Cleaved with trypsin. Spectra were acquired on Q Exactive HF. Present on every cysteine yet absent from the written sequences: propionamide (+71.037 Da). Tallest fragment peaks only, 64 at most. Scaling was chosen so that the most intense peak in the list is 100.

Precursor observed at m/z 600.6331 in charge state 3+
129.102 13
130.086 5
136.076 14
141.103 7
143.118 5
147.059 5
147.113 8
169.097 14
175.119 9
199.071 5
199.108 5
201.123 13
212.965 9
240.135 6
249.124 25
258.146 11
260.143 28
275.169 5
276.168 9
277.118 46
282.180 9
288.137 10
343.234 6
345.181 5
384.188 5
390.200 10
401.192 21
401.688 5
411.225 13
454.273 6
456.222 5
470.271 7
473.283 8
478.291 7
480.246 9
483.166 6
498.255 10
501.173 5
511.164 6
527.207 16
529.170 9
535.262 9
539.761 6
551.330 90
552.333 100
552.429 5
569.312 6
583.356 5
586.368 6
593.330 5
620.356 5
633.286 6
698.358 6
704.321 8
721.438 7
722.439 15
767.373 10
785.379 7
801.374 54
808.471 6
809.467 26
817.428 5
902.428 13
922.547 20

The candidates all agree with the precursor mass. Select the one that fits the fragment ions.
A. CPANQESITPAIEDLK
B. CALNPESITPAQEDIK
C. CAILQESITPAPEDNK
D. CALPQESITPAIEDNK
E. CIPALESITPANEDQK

Result: E, CIPALESITPANEDQK.

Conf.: confident
Matched peaks:
y(1)-H2O 129.102
y(1)-NH3 130.086
a(1) 147.059
y(1) 147.113
y(2)-NH3 258.146
a(2) 260.143
y(2) 275.169
int. IPA 282.180
b(2) 288.137
int. TPAN 384.188
y(3) 390.200
y(7)++ 401.192
int. PALE 411.225
b(4) 456.222
int. PALES 498.255
int. PANED 527.207
b(5) 569.312
y(5) 633.286
b(6) 698.358
y(6) 704.321
b(7)-H2O 767.373
b(7) 785.379
y(7) 801.374
y(8) 902.428